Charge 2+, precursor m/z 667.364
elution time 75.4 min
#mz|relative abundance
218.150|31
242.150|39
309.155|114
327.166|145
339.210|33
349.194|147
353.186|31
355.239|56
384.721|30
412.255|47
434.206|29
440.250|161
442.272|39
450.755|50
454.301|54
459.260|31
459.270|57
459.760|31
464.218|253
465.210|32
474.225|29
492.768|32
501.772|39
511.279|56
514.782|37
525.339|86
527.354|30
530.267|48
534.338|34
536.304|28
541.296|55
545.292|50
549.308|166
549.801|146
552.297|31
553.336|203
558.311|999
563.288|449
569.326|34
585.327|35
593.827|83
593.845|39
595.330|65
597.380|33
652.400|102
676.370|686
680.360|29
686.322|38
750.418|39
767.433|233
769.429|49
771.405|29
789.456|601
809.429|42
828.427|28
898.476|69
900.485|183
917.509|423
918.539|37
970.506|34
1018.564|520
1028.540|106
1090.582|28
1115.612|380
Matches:
- FAPTQLLVDMAK (prob. 99%)
Mods: none
Measured neutral mass: 1332.713 Da
Stretches of unproven order: A11-K12
Peak identities: {"218.150": "y2", "349.194": "y3", "464.218": "y4", "563.288": "y5", "676.370": "y6", "789.456": "y7", "917.509": "y8", "459.260": "y8++", "1018.564": "y9", "1115.612": "y10", "558.311": "y10++", "593.827": "y11++", "900.485": "y8-NH3", "549.308": "y10-H2O++", "549.801": "y10-NH3++", "242.150": "int. QL", "309.155": "int. PTQ-H2O", "327.166": "int. PTQ", "440.250": "int. PTQL", "454.301": "int. QLLV", "553.336": "int. PTQLL", "652.400": "int. PTQLLV", "459.760": "y8++ 13C"}

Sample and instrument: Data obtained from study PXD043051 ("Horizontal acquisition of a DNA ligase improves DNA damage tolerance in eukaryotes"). Sample species: Adineta vaga. Conditions of this sample: material: whole animal soluble protein extract. The sample was digested using trypsin. Measurements were performed with timsTOF Pro as the instrument.